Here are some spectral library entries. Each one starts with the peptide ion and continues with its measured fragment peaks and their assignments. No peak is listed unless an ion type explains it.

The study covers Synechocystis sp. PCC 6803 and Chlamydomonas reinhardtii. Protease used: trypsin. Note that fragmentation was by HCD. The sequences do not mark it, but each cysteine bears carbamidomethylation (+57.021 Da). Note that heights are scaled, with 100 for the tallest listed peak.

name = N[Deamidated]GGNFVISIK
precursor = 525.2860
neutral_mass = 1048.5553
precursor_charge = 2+
# 质荷比;相对强度;归属
120.081;33;imm F
129.102;30;y1-18
130.086;29;y1-17
145.060;32;a2
147.112;69;y1
173.055;56;b2
212.066;15;b3-18
230.077;23;b3
247.144;16;internal FV
260.196;25;y2
327.093;16;b4-17
344.120;17;b4
347.228;100;y3
460.312;100;y4
559.378;69;y5
706.443;67;y6
820.487;23;y7
877.510;30;y8
934.531;21;y9
ID confidence: strong